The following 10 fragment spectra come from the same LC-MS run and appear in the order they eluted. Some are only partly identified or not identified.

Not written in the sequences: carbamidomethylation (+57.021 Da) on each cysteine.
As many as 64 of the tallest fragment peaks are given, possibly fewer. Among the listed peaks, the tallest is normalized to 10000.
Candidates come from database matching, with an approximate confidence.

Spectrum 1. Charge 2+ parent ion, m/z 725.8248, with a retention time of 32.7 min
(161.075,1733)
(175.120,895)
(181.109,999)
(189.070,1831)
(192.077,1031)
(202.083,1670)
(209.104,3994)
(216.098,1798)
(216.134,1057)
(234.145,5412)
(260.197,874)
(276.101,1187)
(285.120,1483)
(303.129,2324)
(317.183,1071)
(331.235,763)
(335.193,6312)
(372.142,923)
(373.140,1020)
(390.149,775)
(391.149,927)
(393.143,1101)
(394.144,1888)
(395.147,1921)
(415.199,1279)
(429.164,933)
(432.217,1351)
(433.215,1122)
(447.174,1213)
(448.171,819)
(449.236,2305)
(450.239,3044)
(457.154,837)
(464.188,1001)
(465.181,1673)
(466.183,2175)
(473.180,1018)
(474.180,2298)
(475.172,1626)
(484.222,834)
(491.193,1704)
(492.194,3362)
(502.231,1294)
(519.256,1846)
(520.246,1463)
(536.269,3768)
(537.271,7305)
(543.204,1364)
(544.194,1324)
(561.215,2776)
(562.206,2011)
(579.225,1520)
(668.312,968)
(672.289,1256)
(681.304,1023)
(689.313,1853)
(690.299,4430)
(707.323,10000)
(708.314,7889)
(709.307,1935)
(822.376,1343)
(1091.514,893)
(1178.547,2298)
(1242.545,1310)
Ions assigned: 175.120 y1 +R; 432.217 y3 +EQ; 822.376 y7; 1242.545 y11; 690.299 y12²⁺ +H; 209.104 b2 +AH; 415.199 y3-NH3; 1091.514 y10-CH4SO; 1178.547 y11-CH4SO; 681.304 y12-H2O²⁺; 181.109 a2
Candidate: AHSSM[+15.9949]VGEGFEQR - high
Precursor mass error: +3.0 ppm
Bonds covered: 5 of 12

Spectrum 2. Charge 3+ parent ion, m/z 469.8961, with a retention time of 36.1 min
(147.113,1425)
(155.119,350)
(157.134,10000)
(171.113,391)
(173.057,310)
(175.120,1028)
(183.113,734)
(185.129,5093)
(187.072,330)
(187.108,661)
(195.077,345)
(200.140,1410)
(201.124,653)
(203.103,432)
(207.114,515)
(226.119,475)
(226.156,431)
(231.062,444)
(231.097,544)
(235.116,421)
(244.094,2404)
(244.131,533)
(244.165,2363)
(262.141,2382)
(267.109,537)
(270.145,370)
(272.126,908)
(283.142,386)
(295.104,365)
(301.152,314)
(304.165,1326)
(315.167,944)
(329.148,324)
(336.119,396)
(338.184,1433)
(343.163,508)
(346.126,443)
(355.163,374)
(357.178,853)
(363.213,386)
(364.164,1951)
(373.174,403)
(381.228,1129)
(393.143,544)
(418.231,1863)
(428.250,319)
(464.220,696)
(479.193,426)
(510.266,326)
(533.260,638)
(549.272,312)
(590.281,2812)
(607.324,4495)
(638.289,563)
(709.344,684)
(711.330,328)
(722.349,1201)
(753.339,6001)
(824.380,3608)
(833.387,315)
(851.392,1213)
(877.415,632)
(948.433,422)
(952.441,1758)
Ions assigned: 147.113 y1 +K; 244.165 y2 +P; 381.228 y3 +H; 510.266 y4 +E; 607.324 y5 +P; 304.165 y5²⁺; 722.349 y6 +D; 851.392 y7 +E; 952.441 y8 +T; 185.129 b2 +LA; 357.178 b4 +GD; 226.156 y2-H2O; 363.213 y3-H2O; 833.387 y7-H2O; 157.134 a2; 464.220 prec-NH3³⁺; 173.057 int. GD; 183.113 int. VT-H2O; 201.124 int. VT; 203.103 int. TE-CO; 231.097 int. TE; 244.094 int. AGD; 267.109 int. EH; 272.126 int. GDV; 343.163 int. AGDV; 346.126 int. TED; 364.164 int. PEH; 373.174 int. GDVT; 479.193 int. DPEH
Candidate: LAGDVTEDPEHPK - very high
Precursor mass error: -0.9 ppm
Bonds covered: 10 of 12
Further peaks fit a co-eluting peptide: IAYGDGVDK/2 at m/z 469.24, with 262.141 y2; 418.231 y4; 533.260 y5; 590.281 y6; 753.339 y7; 824.380 y8

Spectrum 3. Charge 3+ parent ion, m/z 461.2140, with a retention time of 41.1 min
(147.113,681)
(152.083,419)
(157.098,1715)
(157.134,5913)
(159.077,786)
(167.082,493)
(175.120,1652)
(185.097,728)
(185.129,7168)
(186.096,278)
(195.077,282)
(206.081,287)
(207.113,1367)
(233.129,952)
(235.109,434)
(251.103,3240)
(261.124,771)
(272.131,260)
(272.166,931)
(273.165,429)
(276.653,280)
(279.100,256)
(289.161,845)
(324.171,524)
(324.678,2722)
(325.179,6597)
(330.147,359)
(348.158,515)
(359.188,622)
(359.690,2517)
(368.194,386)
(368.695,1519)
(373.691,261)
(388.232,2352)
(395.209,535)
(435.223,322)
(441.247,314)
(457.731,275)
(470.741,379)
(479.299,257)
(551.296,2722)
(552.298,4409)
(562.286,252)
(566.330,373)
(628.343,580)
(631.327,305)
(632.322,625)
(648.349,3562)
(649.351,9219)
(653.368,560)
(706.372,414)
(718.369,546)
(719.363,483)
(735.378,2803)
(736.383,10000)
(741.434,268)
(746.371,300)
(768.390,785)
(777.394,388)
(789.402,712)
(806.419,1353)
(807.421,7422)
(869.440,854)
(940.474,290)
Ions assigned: 147.113 y1 +K; 479.299 y4 +GFK; 566.330 y5 +S; 653.368 y6 +S; 768.390 y7 +D; 869.440 y8 +T; 435.223 y8²⁺; 940.474 y9 +A; 470.741 y9²⁺; 279.100 b2 +DY; 251.103 a2
Candidate: DYYATDSSGFKK - high
Precursor mass error: +0.3 ppm
Bonds covered: 8 of 11

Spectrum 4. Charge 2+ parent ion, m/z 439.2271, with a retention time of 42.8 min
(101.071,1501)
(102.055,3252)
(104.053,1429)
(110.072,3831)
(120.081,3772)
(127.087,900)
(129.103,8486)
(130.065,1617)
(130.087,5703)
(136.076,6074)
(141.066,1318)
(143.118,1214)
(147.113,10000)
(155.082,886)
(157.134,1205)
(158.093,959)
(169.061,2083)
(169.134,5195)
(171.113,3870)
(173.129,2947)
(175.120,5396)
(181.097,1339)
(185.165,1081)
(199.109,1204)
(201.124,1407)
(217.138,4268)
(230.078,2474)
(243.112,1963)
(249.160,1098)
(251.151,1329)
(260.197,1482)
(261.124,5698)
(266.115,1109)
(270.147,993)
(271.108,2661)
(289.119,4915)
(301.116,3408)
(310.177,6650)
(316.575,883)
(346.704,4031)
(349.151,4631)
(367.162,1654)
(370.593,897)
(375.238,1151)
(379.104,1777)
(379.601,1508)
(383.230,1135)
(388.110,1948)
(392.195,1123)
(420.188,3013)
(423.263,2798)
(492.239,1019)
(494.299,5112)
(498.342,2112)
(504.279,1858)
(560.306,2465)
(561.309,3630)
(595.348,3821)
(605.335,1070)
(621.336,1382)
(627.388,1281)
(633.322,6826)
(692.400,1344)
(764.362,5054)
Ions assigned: 175.120 y1 +R; 375.238 y3 +SL; 504.279 y4 +E; 633.322 y5 +E; 764.362 y6 +M; 158.093 y1-NH3; 217.138 a2; 102.055 imm(E); 104.053 imm(M)
Candidate: IMEESLR - very high
Precursor mass error: +2.4 ppm
Bonds covered: 5 of 6

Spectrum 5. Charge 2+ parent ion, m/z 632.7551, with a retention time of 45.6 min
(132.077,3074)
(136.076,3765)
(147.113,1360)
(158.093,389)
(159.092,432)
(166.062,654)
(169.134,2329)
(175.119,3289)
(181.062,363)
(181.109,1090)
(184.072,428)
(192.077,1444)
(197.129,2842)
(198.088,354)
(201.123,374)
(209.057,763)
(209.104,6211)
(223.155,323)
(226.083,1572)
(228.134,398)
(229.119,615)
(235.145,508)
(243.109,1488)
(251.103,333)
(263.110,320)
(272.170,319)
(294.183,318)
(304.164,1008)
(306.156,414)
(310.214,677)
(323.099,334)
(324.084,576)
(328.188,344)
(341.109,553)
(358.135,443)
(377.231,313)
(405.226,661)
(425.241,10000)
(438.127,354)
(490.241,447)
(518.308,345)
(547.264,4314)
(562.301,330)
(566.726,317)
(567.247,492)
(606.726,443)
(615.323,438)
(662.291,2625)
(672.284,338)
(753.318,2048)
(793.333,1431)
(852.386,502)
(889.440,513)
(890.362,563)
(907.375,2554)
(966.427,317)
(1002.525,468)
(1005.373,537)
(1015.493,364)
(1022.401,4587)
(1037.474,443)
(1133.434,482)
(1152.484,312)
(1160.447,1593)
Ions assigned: 175.119 y1 +R; 304.164 y2 +E; 490.241 y3 +W; 547.264 y4 +G; 662.291 y5 +D; 793.333 y6 +M; 907.375 y7 +N; 1022.401 y8 +D; 243.109 b2 +NQ; 358.135 b3 +D; 158.093 y1-NH3; 1005.373 y8-NH3; 1133.434 y9-NH3; 566.726 y9-H2O²⁺; 226.083 b2-NH3; 341.109 b3-NH3; 159.092 imm(W)
Candidate: NQDNMDGWER - very high
Precursor mass error: +1.4 ppm
Bonds covered: 8 of 9

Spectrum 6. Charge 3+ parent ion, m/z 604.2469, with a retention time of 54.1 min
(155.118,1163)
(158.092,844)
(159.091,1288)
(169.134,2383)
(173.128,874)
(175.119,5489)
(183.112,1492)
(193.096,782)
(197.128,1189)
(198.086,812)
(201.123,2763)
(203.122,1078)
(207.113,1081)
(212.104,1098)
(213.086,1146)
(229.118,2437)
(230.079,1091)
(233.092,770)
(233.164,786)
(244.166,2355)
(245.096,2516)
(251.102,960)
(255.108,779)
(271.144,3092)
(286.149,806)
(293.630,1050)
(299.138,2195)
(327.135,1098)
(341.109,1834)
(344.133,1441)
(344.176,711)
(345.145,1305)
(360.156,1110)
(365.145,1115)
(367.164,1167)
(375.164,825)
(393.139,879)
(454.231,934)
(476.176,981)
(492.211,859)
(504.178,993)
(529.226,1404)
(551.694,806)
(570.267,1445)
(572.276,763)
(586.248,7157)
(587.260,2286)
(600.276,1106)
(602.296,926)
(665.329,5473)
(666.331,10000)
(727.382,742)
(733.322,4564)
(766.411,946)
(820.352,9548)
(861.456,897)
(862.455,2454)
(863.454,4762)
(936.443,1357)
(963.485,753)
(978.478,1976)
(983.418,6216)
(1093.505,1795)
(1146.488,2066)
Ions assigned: 175.119 y1 +R; 529.226 y4 +GCH; 586.248 y5 +G; 293.630 y5²⁺; 733.322 y6 +F; 367.164 y6²⁺; 820.352 y7 +S; 983.418 y8 +Y; 492.211 y8²⁺; 1146.488 y9 +Y; 158.092 y1-NH3; 255.108 b3-H2O; 230.079 int. GGD; 393.139 int. GGDY
Candidate: GSQGGDYYYSFGGCHR - high
Precursor mass error: +1.3 ppm
Bonds covered: 7 of 15

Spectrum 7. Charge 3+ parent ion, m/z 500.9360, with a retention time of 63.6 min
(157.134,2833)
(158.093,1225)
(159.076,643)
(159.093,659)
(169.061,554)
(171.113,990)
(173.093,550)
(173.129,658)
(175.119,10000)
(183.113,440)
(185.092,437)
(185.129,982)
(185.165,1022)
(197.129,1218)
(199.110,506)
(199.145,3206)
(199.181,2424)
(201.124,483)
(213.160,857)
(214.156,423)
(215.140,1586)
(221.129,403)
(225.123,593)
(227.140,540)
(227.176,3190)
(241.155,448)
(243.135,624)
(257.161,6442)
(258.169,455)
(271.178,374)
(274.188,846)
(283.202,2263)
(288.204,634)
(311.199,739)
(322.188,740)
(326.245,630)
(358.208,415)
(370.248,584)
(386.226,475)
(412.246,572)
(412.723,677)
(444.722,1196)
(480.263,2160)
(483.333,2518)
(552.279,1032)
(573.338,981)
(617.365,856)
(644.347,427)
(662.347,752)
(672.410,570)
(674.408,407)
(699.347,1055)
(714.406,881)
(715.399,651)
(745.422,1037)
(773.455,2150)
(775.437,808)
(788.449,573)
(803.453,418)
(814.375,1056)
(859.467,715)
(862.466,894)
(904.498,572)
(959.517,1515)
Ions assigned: 662.347 y5; 775.437 y6 +L; 862.466 y7 +S; 959.517 y8 +P; 480.263 y8²⁺; 185.129 b2 +AL; 157.134 a2
Candidate: ALELDPSLEETRK - high
Precursor mass error: +2.0 ppm
Bonds covered: 5 of 12

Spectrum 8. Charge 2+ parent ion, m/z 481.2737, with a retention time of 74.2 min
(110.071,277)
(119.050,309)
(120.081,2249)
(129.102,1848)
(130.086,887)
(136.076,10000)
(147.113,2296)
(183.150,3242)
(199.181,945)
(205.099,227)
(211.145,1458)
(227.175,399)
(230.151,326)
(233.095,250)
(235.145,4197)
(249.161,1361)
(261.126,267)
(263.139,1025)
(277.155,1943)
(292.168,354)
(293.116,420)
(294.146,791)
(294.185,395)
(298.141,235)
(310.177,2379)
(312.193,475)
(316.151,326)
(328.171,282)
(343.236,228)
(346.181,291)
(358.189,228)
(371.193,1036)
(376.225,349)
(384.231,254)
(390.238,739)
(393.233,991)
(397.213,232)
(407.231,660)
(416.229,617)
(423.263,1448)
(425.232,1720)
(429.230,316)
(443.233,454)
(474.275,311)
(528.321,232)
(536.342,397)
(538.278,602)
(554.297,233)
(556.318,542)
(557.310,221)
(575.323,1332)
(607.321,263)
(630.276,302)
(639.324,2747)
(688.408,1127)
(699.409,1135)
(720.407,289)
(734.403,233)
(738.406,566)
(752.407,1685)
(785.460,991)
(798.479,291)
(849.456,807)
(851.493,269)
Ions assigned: 147.113 y1 +K; 310.177 y2 +Y; 423.263 y3 +L; 536.342 y4 +I; 699.409 y5 +Y; 798.479 y6 +V; 263.139 b2 +YV; 129.102 y1-H2O; 130.086 y1-NH3; 292.168 y2-H2O; 235.145 a2; 376.225 int. VYI; 390.238 int. YIL; 136.076 imm(Y)
Candidate: YVYILYK - very high
Precursor mass error: +0.8 ppm
Bonds covered: 6 of 6
Further peaks fit a co-eluting peptide: IPLTMLM[+15.9949]K/2 at m/z 481.78, with 211.145 b2; 294.146 y2; 407.231 y3; 538.278 y4; 556.318 b5; 639.324 y5; 752.407 y6; 849.456 y7

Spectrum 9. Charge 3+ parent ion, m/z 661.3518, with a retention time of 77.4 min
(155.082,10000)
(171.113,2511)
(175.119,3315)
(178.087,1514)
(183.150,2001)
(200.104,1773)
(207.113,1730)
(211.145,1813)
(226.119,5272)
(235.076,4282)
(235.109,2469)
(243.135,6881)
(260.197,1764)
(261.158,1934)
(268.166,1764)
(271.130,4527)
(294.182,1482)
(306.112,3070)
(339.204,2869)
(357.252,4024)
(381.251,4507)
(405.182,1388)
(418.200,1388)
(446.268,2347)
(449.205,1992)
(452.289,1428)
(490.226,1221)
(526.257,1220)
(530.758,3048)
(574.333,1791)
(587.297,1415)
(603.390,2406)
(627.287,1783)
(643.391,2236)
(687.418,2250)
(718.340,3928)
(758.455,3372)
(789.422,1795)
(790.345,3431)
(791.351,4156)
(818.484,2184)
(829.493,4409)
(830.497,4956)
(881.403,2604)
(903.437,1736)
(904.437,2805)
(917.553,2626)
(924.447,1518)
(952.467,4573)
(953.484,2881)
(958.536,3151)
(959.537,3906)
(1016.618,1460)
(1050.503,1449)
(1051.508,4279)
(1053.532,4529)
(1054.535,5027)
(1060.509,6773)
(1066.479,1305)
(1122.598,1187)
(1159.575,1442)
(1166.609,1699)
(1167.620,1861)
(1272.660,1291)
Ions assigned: 1060.509 y10; 530.758 y10²⁺; 1159.575 y11 +V; 1272.660 y12 +I; 171.113 b2 +GI
Candidate: GISNPQIIVPSTAHSAFDK - low

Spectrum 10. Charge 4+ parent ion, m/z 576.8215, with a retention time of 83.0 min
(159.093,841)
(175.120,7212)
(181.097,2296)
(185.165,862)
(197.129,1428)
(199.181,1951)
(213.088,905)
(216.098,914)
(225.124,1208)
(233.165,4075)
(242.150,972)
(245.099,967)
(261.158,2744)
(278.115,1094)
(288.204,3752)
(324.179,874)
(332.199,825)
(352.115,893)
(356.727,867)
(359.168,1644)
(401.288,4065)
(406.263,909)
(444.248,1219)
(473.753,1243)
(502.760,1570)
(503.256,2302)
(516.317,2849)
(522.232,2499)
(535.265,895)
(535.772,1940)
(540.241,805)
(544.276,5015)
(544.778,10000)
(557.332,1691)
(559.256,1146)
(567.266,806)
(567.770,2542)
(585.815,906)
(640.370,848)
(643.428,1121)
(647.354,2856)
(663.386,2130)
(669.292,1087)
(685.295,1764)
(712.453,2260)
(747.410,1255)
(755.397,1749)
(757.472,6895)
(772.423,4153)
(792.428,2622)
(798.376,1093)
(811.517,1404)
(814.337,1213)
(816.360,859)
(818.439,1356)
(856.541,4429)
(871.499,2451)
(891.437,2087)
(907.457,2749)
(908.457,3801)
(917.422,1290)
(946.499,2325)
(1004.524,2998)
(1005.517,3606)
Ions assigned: 175.120 y1 +R; 818.439 y7; 946.499 y9 +GA; 473.753 y9²⁺; 585.815 y11-NH3²⁺; 199.181 a2
Candidate: LLQAHALQELQLGAADESLKR - low
Further peaks fit a co-eluting peptide: RSDYYETFEFMDK/3 at m/z 577.58, with 359.168 b3; 522.232 b4; 669.292 y5; 685.295 b5; 814.337 b6; 816.360 y6

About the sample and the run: The sample was taken from Bombyx mori. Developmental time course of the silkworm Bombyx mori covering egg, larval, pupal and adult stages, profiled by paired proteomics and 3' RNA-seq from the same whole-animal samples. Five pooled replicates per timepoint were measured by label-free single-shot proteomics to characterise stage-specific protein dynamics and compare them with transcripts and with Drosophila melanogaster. Sample conditions: material: whole animal; time: pupa, day 3 post-pupation; stage: pupa. Peptides were produced with trypsin as the protease. Instrument: Orbitrap Exploris 480, HCD.